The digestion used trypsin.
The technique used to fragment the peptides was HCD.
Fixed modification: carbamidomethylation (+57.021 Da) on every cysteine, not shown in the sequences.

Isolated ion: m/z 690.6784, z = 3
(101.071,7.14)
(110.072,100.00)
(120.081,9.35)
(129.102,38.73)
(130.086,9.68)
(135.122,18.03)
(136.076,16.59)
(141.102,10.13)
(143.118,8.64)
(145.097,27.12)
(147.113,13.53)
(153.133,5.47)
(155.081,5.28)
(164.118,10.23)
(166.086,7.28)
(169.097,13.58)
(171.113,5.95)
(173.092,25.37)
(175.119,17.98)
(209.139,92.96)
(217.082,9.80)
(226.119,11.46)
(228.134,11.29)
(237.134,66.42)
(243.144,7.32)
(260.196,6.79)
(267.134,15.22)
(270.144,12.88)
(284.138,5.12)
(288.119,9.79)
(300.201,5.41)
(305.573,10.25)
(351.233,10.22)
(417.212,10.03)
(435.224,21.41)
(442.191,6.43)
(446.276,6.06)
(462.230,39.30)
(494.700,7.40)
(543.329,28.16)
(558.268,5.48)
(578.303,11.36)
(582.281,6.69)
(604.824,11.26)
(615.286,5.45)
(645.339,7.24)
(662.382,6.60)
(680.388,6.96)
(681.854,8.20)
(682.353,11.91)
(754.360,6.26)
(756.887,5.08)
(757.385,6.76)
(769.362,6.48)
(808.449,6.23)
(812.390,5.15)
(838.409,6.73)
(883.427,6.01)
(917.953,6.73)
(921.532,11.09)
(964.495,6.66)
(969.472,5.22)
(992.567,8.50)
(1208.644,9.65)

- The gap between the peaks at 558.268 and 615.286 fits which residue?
  It works out to 57.018, which fits glycine (G) (residue mass 57.021).

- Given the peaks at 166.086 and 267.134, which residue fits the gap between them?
  Delta = 101.048; match: threonine (T) (residue mass 101.048).

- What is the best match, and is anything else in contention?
  HVSAYGPGLSHGMVNKPATF
Estimated confidence: near certain

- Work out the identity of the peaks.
  110.072 immonium H; 120.081 immonium F; 136.076 immonium Y; 141.102 internal PA-CO; 143.118 internal GL-CO; 145.097 internal AT-CO; 155.081 internal GP; 166.086 y1; 169.097 internal PA; 171.113 internal GL; 173.092 internal AT; 209.139 a2; 237.134 b2; 243.144 internal NK; 267.134 y2; 270.144 internal PAT; 417.212 y4-H2O; 435.224 y4; 558.268 b5; 582.281 b12(2+); 615.286 b6; 754.360 b15(2+); 756.887 y15(2+); 757.385 y15(2+) isotope; 769.362 b8; 838.409 y16(2+); 964.495 y9; 969.472 b10

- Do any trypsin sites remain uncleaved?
  No site was missed.

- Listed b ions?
  b2, b5, b6, b8, b10, b12 and b15.

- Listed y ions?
  y1, y2, y4, y9, y15 and y16.